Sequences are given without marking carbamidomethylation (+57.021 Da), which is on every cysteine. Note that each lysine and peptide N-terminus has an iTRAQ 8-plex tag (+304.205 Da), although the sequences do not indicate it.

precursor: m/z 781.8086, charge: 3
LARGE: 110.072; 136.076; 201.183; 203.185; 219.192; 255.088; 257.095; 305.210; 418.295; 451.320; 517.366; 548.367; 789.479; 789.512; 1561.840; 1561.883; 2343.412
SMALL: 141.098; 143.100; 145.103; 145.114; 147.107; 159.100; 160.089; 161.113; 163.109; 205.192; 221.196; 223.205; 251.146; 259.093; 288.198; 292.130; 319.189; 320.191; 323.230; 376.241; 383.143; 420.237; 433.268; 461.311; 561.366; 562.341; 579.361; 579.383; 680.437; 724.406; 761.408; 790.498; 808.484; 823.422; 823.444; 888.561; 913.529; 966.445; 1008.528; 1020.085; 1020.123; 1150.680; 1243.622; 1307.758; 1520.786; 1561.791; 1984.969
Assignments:
548.367 y2+
451.320 y1+
305.210 tag ion
418.295 b1+
136.076 Imm-Y
517.366 b2+
680.437 b3+
808.484 b5+
Best match: LVYAGAELELKPK
Reliability: high
Modifications: only the fixed ones; Formula: C88[13C]21H183N24[15N]3O28; Cleavages seen: 6 of 12; Taxon: Arachis hypogaea; Neutral mass: 2342.404 Da; Stretches of unproven order: A4-G5, A6-K11

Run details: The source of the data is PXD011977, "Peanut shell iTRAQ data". Sample origin: Arachis hypogaea. Recorded for this sample: run type: fraction series; material: shell; extract: high-pH reversed-phase peptide fraction; itraq channels: mixed treatment conditions. Digestion: trypsin. Mass spectrometer used: TripleTOF 5600.